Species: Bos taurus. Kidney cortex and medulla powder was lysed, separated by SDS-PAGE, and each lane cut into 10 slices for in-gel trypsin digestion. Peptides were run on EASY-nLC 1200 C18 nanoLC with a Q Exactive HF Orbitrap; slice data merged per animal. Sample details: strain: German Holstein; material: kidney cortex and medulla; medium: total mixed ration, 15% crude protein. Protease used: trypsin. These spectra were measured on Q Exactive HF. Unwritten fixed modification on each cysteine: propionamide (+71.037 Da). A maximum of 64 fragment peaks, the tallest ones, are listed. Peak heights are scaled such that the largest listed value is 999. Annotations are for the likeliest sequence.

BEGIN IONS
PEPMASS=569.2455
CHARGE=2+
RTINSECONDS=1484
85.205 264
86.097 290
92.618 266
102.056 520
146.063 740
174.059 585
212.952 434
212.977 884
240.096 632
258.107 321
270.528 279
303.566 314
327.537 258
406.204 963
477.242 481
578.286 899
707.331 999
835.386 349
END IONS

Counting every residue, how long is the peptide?
Peptide length = 10 residues.

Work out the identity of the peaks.
406.204 -> y4; 477.242 -> y5; 578.286 -> y6; 707.331 -> y7; 835.386 -> y8; 174.059 -> b1; 146.063 -> a1; 240.096 -> int(EQ-H2O); 258.107 -> int(EQ); 102.056 -> E immonium

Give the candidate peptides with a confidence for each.
(+42.01)-MEQETAGSSR
Confidence: 99%
Alternative assignments: none close